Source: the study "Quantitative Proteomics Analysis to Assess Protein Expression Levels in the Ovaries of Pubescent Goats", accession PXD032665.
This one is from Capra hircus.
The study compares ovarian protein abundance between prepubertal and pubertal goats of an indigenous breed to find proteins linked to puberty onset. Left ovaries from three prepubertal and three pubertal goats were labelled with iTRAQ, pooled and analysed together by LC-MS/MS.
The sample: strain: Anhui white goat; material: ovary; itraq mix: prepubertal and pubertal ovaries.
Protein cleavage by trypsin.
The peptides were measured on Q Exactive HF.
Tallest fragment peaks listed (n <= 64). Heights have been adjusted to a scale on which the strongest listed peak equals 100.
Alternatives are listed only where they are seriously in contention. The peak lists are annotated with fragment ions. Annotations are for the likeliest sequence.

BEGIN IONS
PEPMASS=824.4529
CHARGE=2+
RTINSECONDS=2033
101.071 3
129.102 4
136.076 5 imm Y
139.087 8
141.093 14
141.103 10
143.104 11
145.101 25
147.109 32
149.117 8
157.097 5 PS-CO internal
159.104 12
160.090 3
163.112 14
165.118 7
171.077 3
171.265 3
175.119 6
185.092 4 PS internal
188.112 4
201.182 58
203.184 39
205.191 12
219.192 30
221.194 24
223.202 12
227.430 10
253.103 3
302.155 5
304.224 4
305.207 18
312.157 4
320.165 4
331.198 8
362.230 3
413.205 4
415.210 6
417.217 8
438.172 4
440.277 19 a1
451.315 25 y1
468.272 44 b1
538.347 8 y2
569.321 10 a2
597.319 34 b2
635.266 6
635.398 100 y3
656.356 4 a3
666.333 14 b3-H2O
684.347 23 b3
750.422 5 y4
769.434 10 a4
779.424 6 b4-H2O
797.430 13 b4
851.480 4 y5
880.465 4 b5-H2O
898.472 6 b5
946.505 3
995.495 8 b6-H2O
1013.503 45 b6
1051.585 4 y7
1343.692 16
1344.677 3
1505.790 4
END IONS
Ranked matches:
1) [iTRAQ8plex]-YESLTDPSK[iTRAQ8plex], 99%
PTMs: an iTRAQ 8-plex tag on the N-terminus and an iTRAQ 8-plex tag on K9 | Theoretical neutral mass: 1646.8977 Da | Explained intensity: 47% | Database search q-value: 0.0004 | Residues whose order the peaks leave open: none